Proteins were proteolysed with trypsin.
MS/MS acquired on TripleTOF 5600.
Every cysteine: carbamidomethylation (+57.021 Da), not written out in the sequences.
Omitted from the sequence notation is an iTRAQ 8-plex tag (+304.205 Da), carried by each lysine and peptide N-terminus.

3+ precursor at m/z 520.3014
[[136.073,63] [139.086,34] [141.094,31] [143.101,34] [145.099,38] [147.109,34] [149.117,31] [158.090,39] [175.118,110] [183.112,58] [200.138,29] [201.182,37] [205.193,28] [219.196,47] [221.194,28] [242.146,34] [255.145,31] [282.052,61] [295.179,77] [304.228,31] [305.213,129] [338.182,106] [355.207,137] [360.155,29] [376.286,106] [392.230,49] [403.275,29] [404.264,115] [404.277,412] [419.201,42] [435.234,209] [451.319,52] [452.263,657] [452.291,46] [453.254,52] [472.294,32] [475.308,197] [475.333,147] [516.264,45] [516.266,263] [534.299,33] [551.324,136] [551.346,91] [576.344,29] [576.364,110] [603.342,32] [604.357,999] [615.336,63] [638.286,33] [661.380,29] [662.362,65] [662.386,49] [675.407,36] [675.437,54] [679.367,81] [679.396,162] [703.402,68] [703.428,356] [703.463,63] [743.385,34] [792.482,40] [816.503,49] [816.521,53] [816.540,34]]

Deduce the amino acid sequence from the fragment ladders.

The 3+ precursor ion, m/z 520.3014, has neutral mass 1557.882 Da.

Take water plus a proton (19.018) as the start and read the y series from the C-terminus:
y1 175.118: +156.100 = R
y3 419.201: +244.083 = a gap that fits D + E, or M(+15.99) + P (order open)
y4 516.264: +97.063 = P
y5 615.336: +99.072 = V
y6 743.385: +128.049 = Q
Last y ion to whole peptide (MH+): 815.50 = residues left unassigned

Beginning at a proton (1.007), read the b ions from the N-terminus:
b1 404.277: +403.270 = V with the terminal +304.21
b3 604.357: +200.080 = a gap that fits A + E (order open)
b4 703.428: +99.071 = V
b5 816.521: +113.093 = L/I

Result: V(200.080 Da)VLQVP(244.083 Da)R, incomplete where a mass is shown. L = Leu or Ile.

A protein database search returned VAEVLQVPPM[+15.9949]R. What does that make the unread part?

AE weighs 200.080, for the gap of 200.080.
PM[+15.9949] weighs 244.088, for the gap of 244.083.
Whole peptide: calculated 1557.886 Da, measured 1557.882.

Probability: 0.99
Fragment assignments: 158.090 -> y1-NH3 | 175.118 -> y1 | 305.213 -> whole tag | 355.207 -> y3-CH4SO | 376.286 -> a1 | 404.277 -> b1 | 419.201 -> y3 | 452.263 -> y4-CH4SO | 516.264 -> y4 | 551.324 -> y5-CH4SO | 576.364 -> a3 | 604.357 -> b3 | 615.336 -> y5 | 675.437 -> a4 | 703.428 -> b4 | 743.385 -> y6 | 816.521 -> b5